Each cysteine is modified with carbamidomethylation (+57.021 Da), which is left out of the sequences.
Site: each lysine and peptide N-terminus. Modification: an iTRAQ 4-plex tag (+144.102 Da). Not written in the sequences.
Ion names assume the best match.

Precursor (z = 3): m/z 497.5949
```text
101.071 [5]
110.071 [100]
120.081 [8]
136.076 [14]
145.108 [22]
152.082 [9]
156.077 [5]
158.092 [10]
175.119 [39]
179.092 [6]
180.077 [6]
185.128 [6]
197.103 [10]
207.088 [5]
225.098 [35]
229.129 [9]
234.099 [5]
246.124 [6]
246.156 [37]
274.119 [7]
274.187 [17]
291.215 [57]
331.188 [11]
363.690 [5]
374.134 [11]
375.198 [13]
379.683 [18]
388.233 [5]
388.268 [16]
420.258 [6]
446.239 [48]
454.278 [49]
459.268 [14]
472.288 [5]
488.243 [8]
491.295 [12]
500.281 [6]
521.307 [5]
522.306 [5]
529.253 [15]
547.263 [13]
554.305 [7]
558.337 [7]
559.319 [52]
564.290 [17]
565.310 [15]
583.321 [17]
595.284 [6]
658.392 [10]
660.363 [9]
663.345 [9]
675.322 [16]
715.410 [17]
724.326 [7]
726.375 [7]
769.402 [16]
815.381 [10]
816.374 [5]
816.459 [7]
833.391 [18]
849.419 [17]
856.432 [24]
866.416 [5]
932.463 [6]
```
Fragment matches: imm Q (101.07), whole tag (145.11), y1-NH3 (158.09), y1 (175.12), y2-NH3 (229.13), y2 (246.16), b1 (331.19), y3 (375.20), y4 (446.24), b3-H2O (529.25), b3 (547.26), y5 (559.32), y6 (658.39), b4 (675.32), y7 (715.41), b6-H2O (815.38), b6-NH3 (816.37), y8 (816.46), b6 (833.39), b7 (932.46)
Proposed peptides:
1) WDTQTGVIAEAR - very strong
Modifications: only the fixed ones | Formula: C62[13C]3H103N18[15N]O21 | Calculated mass: 1489.7647 Da | Error: -1.2 ppm | Share of listed intensity explained: 37% | Cleavages seen: 10 of 11 | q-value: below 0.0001 | Protein: Dynein axonemal heavy chain 17 (Dnah17, Q69Z23) | Residues whose order the peaks leave open: D2-T3

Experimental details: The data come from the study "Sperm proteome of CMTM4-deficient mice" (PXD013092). Sample origin: Mus musculus. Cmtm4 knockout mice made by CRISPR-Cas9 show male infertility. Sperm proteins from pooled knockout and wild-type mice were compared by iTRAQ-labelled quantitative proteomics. Sample conditions: material: sperm; itraq mix: Cmtm4 knockout and wild type. The digestion used trypsin. Acquired on Q Exactive.